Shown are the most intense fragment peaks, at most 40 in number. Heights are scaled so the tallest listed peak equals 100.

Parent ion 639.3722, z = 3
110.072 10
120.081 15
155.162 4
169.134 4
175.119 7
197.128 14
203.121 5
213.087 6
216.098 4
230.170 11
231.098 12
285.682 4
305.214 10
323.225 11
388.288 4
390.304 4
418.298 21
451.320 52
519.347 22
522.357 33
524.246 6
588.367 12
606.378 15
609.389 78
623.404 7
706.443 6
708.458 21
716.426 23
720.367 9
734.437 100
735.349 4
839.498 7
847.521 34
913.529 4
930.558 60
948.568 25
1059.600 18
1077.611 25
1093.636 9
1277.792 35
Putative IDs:
#1 [TMTpro]-LTSQITEMVSAK[TMTpro] - almost certain
Modified residues: a TMTpro tag on the N-terminus and a TMTpro tag on K12 | Monoisotopic mass: 1915.0945 Da | Mass error: +0.1 ppm | Explained intensity: 78% | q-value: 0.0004 | Organism: Python bivittatus | Measured neutral mass: 1915.095 Da | Residues the ladder does not order: none
Labelled peaks:
110.072 10 none
120.081 15 none
155.162 4 none
169.134 4 none
175.119 7 none
197.128 14 none
203.121 5 none
213.087 6 internal TE-H2O
216.098 4 internal SQ
230.170 11 none
231.098 12 internal TE
285.682 4 none
305.214 10 cleaved tag
323.225 11 none
388.288 4 none
390.304 4 a1
418.298 21 b1
451.320 52 y1
519.347 22 b2
522.357 33 y2
524.246 6 none
588.367 12 b3-H2O
606.378 15 b3
609.389 78 y3
623.404 7 none
706.443 6 a4
708.458 21 y4
716.426 23 b4-H2O
720.367 9 none
734.437 100 b4
735.349 4 none
839.498 7 y5
847.521 34 b5
913.529 4 none
930.558 60 b6-H2O
948.568 25 b6
1059.600 18 b7-H2O
1077.611 25 b7
1093.636 9 none
1277.792 35 none

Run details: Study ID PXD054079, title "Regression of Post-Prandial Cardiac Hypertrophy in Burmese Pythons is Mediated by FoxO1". The sample material stems from Python bivittatus. Sample conditions: material: heart ventricle tissue; mixed: pooled feeding timepoints (TMT multiplex). The enzyme used for digestion was trypsin. Instrument = Q Exactive HF-X. Where isotope peaks gave a fragment's charge, it was converted to its singly charged m/z.